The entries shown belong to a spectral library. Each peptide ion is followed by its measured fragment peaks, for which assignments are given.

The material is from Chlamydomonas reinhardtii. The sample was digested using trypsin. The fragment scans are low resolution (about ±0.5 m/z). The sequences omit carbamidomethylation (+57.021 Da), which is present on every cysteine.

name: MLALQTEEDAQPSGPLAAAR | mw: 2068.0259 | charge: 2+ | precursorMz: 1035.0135
peak_mz|I|annotation
598.43|38|y(6)
640.18|66|
655.46|49|y(7)
821.30|30|
839.57|1000|y(9)
840.54|467|y(9)+i
841.56|80|
852.12|61|
869.96|238|
882.21|48|
913.42|35|
916.53|43|b(8)
917.55|65|
918.55|81|
920.73|64|
948.57|47|
959.24|32|
960.20|51|
967.61|156|y(10)
968.60|65|y(10)+i
972.54|38|
974.30|38|
982.78|43|
985.59|76|
986.56|34|
989.47|42|
991.89|52|
999.82|37|
1010.88|30|
1013.57|30|b(9)-H2O
1017.62|59|
1043.32|31|
1043.93|46|
1084.58|33|b(10)-H2O
1085.71|42|
1086.74|55|
1095.20|31|
1102.59|114|b(10)
1103.57|55|b(10)+i
1117.69|54|
1118.51|46|
1119.56|56|
1127.97|337|
1153.85|54|
1154.75|31|
1158.63|110|
1188.39|99|
1189.27|68|
1212.62|94|b(11)-H2O
1213.60|94|b(11)-NH3
1222.75|47|
1223.53|36|
1229.15|32|
1229.83|44|
1230.68|430|b(11)
1231.68|278|b(11)+i
1232.70|60|
1282.75|51|y(13)
1283.73|40|y(13)+i
1310.51|43|
1393.72|55|y(14)-H2O
1411.80|49|y(14)
1512.76|63|y(15)
1513.82|51|y(15)+i
Match confidence: 99%

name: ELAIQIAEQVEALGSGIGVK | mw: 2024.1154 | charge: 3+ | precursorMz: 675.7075
peak_mz|I|annotation
303.24|171|y(3)
381.26|78|
409.23|95|b(4)-H2O
473.33|187|y(5)
537.26|103|b(5)-H2O
548.42|119|b(10)(2+)
555.51|78|b(5)
560.33|162|y(6)
599.40|453|y(7)-H2O
600.36|147|
612.68|135|
613.51|185|
617.37|1000|y(7)
618.31|414|y(7)+i
619.36|77|
622.51|128|
628.33|78|
640.00|75|
644.15|89|y(13)(2+)
648.56|555|b(12)(2+)
649.57|186|
650.46|149|
651.47|78|
657.78|430|
658.52|298|
663.94|847|
666.87|97|
696.12|79|b(13)-H2O(2+)
705.13|295|b(13)(2+)
705.96|86|
712.46|146|y(8)-H2O
714.58|200|
724.85|104|
726.28|86|
727.01|79|y(15)-H2O(2+)
730.52|223|y(8)
733.62|286|b(14)(2+)
734.48|102|
735.76|73|y(15)(2+)
736.52|82|
744.31|181|
751.08|115|
777.13|164|b(15)(2+)
783.53|162|y(9)-H2O
784.56|85|y(9)-H2O+i
791.26|82|
796.58|154|b(16)-H2O(2+)
800.15|224|y(16)(2+)
800.85|77|
801.49|159|y(9)
854.04|81|
861.80|97|
862.52|415|
863.44|74|
890.75|149|b(18)(2+)
891.65|106|
930.60|195|y(10)
931.60|165|
940.24|394|b(19)(2+)
940.96|120|
941.57|76|
1130.73|77|
1295.80|142|b(12)
1296.75|124|b(12)+i
Match confidence: 99%

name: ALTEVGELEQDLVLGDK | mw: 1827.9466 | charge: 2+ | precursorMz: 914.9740
peak_mz|I|annotation
319.12|93|
432.29|214|y(4)
433.28|51|y(4)+i
496.33|54|b(5)-H2O
514.34|84|b(5)
531.38|90|y(5)
644.49|52|y(6)
682.39|84|b(7)-H2O
700.42|77|b(7)
716.17|109|
750.21|57|
759.56|102|y(7)
760.52|52|y(7)+i
795.48|100|b(8)-H2O
796.49|51|b(8)-H2O+i
811.44|48|
813.54|146|b(8)
814.58|78|b(8)+i
823.24|108|y(15)(2+)
829.70|1000|
830.87|72|
838.97|194|
839.80|356|
842.58|68|
870.60|74|
871.52|57|
875.30|78|
877.43|55|
885.36|72|
887.56|174|y(8)
888.58|112|y(8)+i
891.74|51|
896.77|99|
897.52|227|
898.53|56|
942.57|78|b(9)
943.51|61|
955.77|79|
956.94|83|
1008.45|148|
1009.26|141|
1016.66|294|y(9)
1017.67|165|y(9)+i
1070.66|74|b(10)
1129.74|245|y(10)
1130.69|138|y(10)+i
1185.62|58|b(11)
1186.65|49|b(11)+i
1258.77|80|y(11)
1259.84|74|y(11)+i
1298.74|123|b(12)
1299.72|84|b(12)+i
1315.80|392|y(12)
1316.78|353|y(12)+i
1317.77|102|
1397.85|135|b(13)
1398.82|146|b(13)+i
1399.72|51|
1414.83|83|y(13)
1415.82|70|y(13)+i
1430.79|125|
1431.80|142|
1510.88|94|b(14)
1511.88|91|b(14)+i
Match confidence: 99%